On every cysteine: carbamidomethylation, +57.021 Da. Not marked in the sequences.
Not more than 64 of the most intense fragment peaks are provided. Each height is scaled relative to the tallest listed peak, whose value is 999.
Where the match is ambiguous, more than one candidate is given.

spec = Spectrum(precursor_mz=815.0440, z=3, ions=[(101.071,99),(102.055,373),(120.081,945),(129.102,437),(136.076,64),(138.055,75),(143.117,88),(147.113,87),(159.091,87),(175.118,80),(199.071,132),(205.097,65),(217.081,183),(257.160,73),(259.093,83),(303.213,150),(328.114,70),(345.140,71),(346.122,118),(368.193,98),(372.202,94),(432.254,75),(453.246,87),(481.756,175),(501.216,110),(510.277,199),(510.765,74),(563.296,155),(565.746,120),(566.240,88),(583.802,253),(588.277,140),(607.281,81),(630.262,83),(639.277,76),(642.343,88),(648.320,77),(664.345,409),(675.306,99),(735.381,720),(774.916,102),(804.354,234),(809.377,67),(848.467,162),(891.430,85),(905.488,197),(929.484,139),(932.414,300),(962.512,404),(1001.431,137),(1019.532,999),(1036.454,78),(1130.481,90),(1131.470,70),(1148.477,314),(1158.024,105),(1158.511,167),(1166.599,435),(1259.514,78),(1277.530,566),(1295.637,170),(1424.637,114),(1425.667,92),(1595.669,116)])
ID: KGWSESEQSEEFGGGIATMERK
Conf.: confident, 99%
Close rivals: none in contention
Monoisotopic mass: 2442.1122 Da; Error: -0.8 ppm; Bond coverage: 18 of 21; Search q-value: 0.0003; Source protein: LIM domain and actin-binding protein 1 (Lima1, Q9ERG0); Position in protein: 612-633; Measured neutral mass: 2442.110 Da
Identified fragments:
101.071	immonium Q
102.055	immonium E
120.081	immonium F
129.102	y1-18
147.113	y1
159.091	immonium W
199.071	int. SE-18
205.097	int. FG
217.081	int. SE
259.093	int. EE
303.213	y2
328.114	int. ESE-18
345.140	int. SEQ
346.122	int. ESE
368.193	y6^2+
372.202	b3
432.254	y3
453.246	y8^2+
481.756	y9^2+
501.216	b9-18^2+
510.277	y10^2+
563.296	y4
565.746	b10-18^2+
566.240	b10-17^2+
583.802	y11^2+
588.277	b5
630.262	b11-18^2+
639.277	b11^2+
648.320	y12^2+
664.345	y5
675.306	b6
735.381	y6
804.354	b7
809.377	precursor-17^3+
848.467	y7
905.488	y8
932.414	b8
962.512	y9
1001.431	b9-18
1019.532	y10
1036.454	y19^2+
1130.481	b10-18
1131.470	b10-17
1148.477	b10
1158.024	y21^2+
1166.599	y11
1259.514	b11-18
1277.530	b11
1295.637	y12
1595.669	b15

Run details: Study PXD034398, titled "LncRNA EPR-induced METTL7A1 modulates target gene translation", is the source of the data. Organism: Mus musculus. The proteins underwent trypsin digestion. Run on Q Exactive.